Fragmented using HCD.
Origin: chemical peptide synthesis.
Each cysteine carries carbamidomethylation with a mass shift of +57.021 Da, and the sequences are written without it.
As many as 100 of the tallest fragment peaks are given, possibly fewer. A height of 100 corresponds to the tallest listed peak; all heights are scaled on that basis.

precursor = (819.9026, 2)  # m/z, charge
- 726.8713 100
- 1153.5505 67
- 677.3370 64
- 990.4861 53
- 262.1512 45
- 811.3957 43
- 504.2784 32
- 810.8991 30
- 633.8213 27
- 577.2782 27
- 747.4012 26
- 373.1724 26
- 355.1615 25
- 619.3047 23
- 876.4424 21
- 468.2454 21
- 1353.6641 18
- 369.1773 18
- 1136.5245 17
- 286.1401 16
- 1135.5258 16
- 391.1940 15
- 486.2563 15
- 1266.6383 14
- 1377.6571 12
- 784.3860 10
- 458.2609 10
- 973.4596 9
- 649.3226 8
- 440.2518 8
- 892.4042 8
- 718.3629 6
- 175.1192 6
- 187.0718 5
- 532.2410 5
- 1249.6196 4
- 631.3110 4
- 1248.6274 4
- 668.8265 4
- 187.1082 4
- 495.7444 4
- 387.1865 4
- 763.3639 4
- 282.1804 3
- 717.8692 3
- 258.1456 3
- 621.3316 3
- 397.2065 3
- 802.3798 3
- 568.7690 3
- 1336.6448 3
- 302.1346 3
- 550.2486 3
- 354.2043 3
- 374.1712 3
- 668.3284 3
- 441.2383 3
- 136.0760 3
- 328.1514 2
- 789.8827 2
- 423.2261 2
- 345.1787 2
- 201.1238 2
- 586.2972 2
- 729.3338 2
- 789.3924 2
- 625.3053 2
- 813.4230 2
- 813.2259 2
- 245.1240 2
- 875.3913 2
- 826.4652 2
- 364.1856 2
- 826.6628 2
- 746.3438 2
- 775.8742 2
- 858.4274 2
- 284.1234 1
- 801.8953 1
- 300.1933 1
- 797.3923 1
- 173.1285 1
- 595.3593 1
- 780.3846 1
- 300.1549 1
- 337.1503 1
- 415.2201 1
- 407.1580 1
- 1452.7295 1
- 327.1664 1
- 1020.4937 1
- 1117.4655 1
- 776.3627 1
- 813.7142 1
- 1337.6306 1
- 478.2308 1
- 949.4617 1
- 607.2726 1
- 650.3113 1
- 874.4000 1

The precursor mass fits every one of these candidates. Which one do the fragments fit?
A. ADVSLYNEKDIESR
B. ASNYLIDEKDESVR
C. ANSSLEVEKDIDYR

Answer A: ADVSLYNEKDIESR. Per candidate, the matched b and y ions number 28 for A, 2 for B and 2 for C.

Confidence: confident
Marked peaks:
| m/z | ion |
|---|---|
| 136.0760 | imm(Y) |
| 173.1285 | int. SL-CO |
| 175.1192 | y1 |
| 187.0718 | b2 |
| 187.1082 | int. VS |
| 201.1238 | int. SL |
| 245.1240 | y2-NH3 |
| 258.1456 | a3 |
| 262.1512 | y2 |
| 282.1804 | int. VSL-H2O |
| 284.1234 | int. DVS-H2O |
| 286.1401 | b3 |
| 300.1933 | int. VSL |
| 302.1346 | int. DVS |
| 345.1787 | a4 |
| 355.1615 | b4-H2O |
| 364.1856 | int. SLY |
| 373.1724 | b4 |
| 374.1712 | y3-NH3 |
| 391.1940 | y3 |
| 407.1580 | int. YNE |
| 415.2201 | int. DVSL |
| 458.2609 | a5 |
| 468.2454 | b5-H2O |
| 478.2308 | int. SLYN |
| 486.2563 | b5 |
| 495.7444 | y8²⁺ |
| 504.2784 | y4 |
| 568.7690 | y9-NH3²⁺ |
| 577.2782 | y9²⁺ |
| 619.3047 | y5 |
| 625.3053 | y10-NH3²⁺ |
| 631.3110 | b6-H2O |
| 633.8213 | y10²⁺ |
| 649.3226 | b6 |
| 668.3284 | y11-H2O²⁺ |
| 668.8265 | y11-NH3²⁺ |
| 677.3370 | y11²⁺ |
| 717.8692 | y12-H2O²⁺ |
| 718.3629 | y12-NH3²⁺ |
| 726.8713 | y12²⁺ |
| 746.3438 | b7-NH3 |
| 747.4012 | y6 |
| 763.3639 | b7 |
| 775.8742 | y13-NH3²⁺ |
| 784.3860 | y13²⁺ |
| 810.8991 | precursor-H2O²⁺ |
| 811.3957 | precursor-NH3²⁺ |
| 858.4274 | y7-H2O |
| 874.4000 | b8-H2O |
| 876.4424 | y7 |
| 892.4042 | b8 |
| 973.4596 | y8-NH3 |
| 990.4861 | y8 |
| 1020.4937 | b9 |
| 1135.5258 | b10 |
| 1136.5245 | y9-NH3 |
| 1153.5505 | y9 |
| 1266.6383 | y10 |
| 1336.6448 | y11-NH3 |
| 1353.6641 | y11 |
| 1377.6571 | b12 |
| 1452.7295 | y12 |